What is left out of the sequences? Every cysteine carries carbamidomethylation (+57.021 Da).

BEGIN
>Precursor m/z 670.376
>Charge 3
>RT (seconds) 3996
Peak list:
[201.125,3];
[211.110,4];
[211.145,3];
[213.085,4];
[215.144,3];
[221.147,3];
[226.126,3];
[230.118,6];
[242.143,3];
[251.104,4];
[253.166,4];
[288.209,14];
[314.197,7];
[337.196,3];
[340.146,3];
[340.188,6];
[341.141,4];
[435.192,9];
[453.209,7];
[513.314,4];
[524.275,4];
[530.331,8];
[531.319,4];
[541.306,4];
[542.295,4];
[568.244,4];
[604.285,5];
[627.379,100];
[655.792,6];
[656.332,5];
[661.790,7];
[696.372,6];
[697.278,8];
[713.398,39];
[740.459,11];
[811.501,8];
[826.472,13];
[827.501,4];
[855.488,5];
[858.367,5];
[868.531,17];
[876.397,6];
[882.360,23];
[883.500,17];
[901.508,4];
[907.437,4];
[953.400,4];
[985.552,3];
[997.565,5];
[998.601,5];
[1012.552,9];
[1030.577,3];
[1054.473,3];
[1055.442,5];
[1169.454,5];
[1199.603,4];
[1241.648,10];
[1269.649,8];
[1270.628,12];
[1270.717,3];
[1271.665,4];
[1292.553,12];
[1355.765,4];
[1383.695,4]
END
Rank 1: RLQSLDLGEEGAIPLEIR (99%)
Monoisotopic mass: 2008.0953 Da; Bonds covered: 10 of 17; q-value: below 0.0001; Observed mass: 2008.106 Da
Peak identities: 201.125 = int(SL), 211.145 = int(IP), 253.166 = b2-NH3, 288.209 = y2, 314.197 = y5++, 340.188 = int(PLE), 530.331 = y4, 627.379 = y5, 696.372 = b6-NH3, 713.398 = b6, 740.459 = y6, 811.501 = y7, 826.472 = b7, 868.531 = y8, 883.500 = b8, 997.565 = y9, 1012.552 = b9, 1241.648 = a12, 1269.649 = b12

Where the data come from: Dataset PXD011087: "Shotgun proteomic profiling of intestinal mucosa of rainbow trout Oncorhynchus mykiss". The material is from Oncorhynchus mykiss. The sample: material: posterior intestinal mucosa; treatment: Yersinia ruckeri biotype 2 (A7959-11) bath exposure; time: 3 days post exposure; extract: FASP tryptic digest. Enzymatic digestion was performed using trypsin. MS instrument: TripleTOF 5600.